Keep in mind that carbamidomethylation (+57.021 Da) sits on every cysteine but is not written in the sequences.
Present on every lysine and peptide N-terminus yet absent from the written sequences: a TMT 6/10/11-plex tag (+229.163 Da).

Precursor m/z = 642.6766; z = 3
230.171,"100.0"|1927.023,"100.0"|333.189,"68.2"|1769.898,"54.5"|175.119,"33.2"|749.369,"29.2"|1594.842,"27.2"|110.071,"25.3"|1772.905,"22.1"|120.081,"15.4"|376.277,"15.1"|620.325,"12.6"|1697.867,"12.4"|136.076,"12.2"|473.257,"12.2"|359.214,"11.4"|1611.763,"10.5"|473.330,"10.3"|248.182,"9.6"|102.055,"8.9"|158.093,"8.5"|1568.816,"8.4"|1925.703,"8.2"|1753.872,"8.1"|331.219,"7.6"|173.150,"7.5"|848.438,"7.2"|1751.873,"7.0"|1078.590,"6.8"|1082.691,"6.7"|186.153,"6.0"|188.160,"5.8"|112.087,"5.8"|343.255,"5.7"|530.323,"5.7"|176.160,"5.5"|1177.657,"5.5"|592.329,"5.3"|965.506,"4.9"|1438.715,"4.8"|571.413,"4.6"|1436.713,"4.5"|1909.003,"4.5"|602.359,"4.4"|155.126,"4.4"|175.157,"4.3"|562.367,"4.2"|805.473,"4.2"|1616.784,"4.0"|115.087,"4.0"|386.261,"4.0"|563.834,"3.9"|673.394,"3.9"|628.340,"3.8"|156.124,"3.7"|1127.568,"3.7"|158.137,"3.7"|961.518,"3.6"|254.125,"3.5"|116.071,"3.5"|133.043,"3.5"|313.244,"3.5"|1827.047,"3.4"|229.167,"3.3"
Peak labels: y(1) +R 175.12, y(3) +GT 333.19, y(5) +KD 805.47, y(6) +C 965.51, y(7) +L 1078.59, y(8) +V 1177.66, b(1) +E 359.21, b(2) +N 473.26, b(3) +F 620.33, b(4) +E 749.37, b(5) +V 848.44, b(6) +L 961.52, y(1)-NH3 158.09, a(1) 331.22, a(3) 592.33, immonium E 102.06, immonium R-NH3 112.09, immonium F 120.08, immonium C(cam) 133.04, tag ion 230.17
Peptide call: ENFEVLCKDGTR 99%
Mass error: -0.1 ppm; Matched intensity: 43%; Bond coverage: 9 of 11; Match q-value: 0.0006; Source protein: Serotransferrin (TF, Q29443); Residues: 583-594; Protein's organism: Bos taurus

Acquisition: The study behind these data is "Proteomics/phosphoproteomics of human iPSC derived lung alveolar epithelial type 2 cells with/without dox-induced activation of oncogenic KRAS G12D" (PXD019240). The sample originates from Homo sapiens. Recorded for this sample: strain: iPSC line with NKX2-1 GFP and SFTPC tdTomato reporters; material: iPSC-derived alveolar epithelial type 2 cells; genotype: doxycycline-inducible KRAS G12D in AAVS1; extract: whole proteome; tmt mix: doxycycline vs vehicle. The digestion used trypsin. Spectrometer: Q Exactive HF-X. The software merged each recognised isotope cluster into one peak at charge 1.